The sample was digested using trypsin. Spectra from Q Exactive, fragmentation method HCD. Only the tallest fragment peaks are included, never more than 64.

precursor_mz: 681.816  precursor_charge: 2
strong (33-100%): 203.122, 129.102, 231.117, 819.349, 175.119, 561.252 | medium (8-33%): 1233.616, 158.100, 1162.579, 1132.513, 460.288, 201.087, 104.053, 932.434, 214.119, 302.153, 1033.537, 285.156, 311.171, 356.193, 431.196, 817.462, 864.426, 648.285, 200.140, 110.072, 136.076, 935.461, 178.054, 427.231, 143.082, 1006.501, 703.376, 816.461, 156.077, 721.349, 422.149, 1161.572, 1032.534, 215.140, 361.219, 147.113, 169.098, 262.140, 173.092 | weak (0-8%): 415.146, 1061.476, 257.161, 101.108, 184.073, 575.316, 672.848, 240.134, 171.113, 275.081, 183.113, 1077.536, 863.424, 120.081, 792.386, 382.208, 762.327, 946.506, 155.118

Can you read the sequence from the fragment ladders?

For the precursor at m/z 681.816 in charge state 2+, the neutral mass is 1361.617 Da.

y ladder, starting at 19.018 for water plus a proton, read from the C-terminus:
y1 147.113: +128.095 = K
y2 262.140: +115.027 = D
y 561.252: +299.112 = a stretch of undetermined residues
y 648.285: +87.033 = S
y 762.327: +114.042 = N
y 819.349: +57.022 = G
y 932.434: +113.085 = L/I
y 1061.476: +129.042 = E
y 1132.513: +71.037 = A
Last y -> MH+ (whole peptide): 230.11 = a gap consistent with M + V

The b ions, taken from the N-terminus, build up from a proton (1.007):
b2 231.117: +230.110 = a gap consistent with E + T, or M + V
b3 302.153: +71.036 = A
b4 431.196: +129.043 = E

Putting the steps together: [gap 230.110]AELGNS[gap 299.112]DK. This is not a full sequence. L stands for leucine or isoleucine, which have the same mass.

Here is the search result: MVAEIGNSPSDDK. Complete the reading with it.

230.110 Da is MV, whose residues add up to 230.109.
299.112 Da is PSD, whose residues add up to 299.112.
Its calculated mass is 1361.613 Da, and the precursor gives 1361.617.

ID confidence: confident, 99%
Fragment assignments:
101.108 → immonium K
104.053 → immonium M
129.102 → y1-H2O
147.113 → y1
203.122 → a2
231.117 → b2
262.140 → y2
285.156 → int IGN
302.153 → b3
415.146 → int PSDD
431.196 → b4
561.252 → y5
648.285 → y6
762.327 → y7
819.349 → y8
932.434 → y9
1061.476 → y10
1132.513 → y11